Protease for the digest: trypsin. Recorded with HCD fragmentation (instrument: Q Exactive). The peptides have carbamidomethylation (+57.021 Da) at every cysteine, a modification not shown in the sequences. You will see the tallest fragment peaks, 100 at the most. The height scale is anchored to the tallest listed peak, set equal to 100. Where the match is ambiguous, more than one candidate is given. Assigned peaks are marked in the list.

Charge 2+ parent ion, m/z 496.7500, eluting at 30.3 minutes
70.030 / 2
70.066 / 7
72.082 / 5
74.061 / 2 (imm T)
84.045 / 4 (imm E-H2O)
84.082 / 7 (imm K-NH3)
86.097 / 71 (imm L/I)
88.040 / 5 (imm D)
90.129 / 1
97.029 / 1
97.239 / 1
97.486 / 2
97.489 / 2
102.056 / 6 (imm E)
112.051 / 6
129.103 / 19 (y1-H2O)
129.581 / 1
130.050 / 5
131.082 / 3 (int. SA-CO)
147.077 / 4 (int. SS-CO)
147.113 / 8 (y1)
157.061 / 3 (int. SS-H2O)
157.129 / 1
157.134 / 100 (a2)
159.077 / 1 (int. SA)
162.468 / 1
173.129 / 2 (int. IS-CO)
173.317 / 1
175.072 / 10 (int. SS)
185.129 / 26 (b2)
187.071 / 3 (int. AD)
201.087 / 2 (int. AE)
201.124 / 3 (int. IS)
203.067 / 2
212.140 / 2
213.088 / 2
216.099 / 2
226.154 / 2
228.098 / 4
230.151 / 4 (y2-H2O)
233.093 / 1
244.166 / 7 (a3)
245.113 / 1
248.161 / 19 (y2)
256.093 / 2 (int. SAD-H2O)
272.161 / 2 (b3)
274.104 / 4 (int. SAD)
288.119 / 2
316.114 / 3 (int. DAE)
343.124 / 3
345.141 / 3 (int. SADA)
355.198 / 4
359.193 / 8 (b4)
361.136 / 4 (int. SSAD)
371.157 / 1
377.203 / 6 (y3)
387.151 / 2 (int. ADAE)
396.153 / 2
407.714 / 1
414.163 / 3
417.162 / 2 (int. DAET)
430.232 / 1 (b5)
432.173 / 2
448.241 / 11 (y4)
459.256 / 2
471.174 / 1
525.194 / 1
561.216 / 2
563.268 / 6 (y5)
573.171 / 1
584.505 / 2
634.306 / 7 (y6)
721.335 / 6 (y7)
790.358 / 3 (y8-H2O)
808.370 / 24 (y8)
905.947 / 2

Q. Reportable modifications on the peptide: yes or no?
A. Modifications to report: none.

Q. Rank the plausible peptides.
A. AISSADAETK
Match confidence: firm, 99%